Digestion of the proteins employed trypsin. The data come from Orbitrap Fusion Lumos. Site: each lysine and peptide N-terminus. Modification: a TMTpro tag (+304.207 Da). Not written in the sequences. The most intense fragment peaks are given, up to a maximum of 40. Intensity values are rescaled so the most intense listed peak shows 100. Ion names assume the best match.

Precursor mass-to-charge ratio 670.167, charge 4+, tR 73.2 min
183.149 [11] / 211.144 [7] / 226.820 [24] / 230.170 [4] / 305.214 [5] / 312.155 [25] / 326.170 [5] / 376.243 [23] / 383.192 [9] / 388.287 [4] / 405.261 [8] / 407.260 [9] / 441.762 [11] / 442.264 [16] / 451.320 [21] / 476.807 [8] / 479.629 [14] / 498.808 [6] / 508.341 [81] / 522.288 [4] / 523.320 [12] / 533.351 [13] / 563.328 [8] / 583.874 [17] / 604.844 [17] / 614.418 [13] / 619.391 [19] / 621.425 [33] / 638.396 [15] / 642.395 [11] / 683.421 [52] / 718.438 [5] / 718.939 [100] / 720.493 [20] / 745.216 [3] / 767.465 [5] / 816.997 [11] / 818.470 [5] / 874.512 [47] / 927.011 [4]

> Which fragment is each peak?
183.149 [int PI-CO], 211.144 [int PI], 305.214 [whole tag], 312.155 [int PVD], 326.170 [int DPI], 383.192 [int APVD], 451.320 [y(1)+], 476.807 [b(3)++], 508.341 [y(2)+], 522.288 [int PVDPI], 533.351 [b(4)++], 583.874 [b(5)++], 619.391 [b(6)++], 621.425 [y(3)+], 683.421 [b(7)++], 718.939 [b(8)++], 720.493 [y(4)+], 767.465 [b(9)++], 816.997 [b(10)++], 874.512 [b(11)++]

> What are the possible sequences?
1. SKQLTAQAPVDPIVLGK - very strong, 99%

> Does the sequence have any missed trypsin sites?
1 altogether: after K2.